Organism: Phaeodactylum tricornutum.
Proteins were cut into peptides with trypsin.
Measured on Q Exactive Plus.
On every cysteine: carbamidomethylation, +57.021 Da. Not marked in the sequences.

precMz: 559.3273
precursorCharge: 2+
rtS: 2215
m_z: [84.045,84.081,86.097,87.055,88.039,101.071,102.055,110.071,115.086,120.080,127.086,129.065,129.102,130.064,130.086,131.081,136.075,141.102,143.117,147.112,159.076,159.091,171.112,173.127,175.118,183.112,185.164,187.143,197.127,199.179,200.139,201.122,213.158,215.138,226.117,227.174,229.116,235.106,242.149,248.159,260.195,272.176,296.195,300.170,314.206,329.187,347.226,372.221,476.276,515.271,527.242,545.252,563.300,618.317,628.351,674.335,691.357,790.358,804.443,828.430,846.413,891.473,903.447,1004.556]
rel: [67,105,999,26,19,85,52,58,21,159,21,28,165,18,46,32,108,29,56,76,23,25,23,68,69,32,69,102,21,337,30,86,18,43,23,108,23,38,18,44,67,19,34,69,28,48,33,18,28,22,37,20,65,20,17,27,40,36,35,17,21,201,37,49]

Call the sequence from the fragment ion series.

The uncharged mass of the precursor at m/z 559.3273 (2+) is 1116.640 Da.

y series, read from the C-terminus, beginning at water plus a proton (19.018):
y1 147.112: +128.094 = K
y2 248.159: +101.047 = T
y3 347.226: +99.067 = V
y5 563.300: +216.074 = a gap that fits D + T, or E + S (order open)
y6 691.357: +128.057 = Q
y7 804.443: +113.086 = L/I
y8 891.473: +87.030 = S
y9 1004.556: +113.083 = L/I
Between the last y ion and the whole peptide (MH+): 113.09 = L/I

With a proton (1.007) as the starting point, the b ladder from the N-terminus reads:
b2 227.174: +226.167 = possibly L/I + L/I
b3 314.206: +87.032 = S

Combined: LLSLQ[216.074]VTK. These steps give only the mass of each gap. Each L may be isoleucine.

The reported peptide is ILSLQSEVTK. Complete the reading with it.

- SE: calculated 216.075, observed 216.074
Its calculated mass is 1116.639 Da, and the precursor gives 1116.640.

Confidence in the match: 99%
Annotated peaks:
- imm E-18, 84.045
- imm K-17, 84.081
- imm L/I, 86.097
- imm Q, 101.071
- imm E, 102.055
- y1-18, 129.102
- y1-17, 130.086
- y1, 147.112
- LS-28 internal, 173.127
- LS-18 internal, 183.112
- a2, 199.179
- LS internal, 201.122
- b2, 227.174
- EV internal, 229.116
- LQ internal, 242.149
- y2, 248.159
- b3-18, 296.195
- b3, 314.206
- y3, 347.226
- y5, 563.300
- y6-17, 674.335
- y6, 691.357
- y7, 804.443
- y8, 891.473
- y9, 1004.556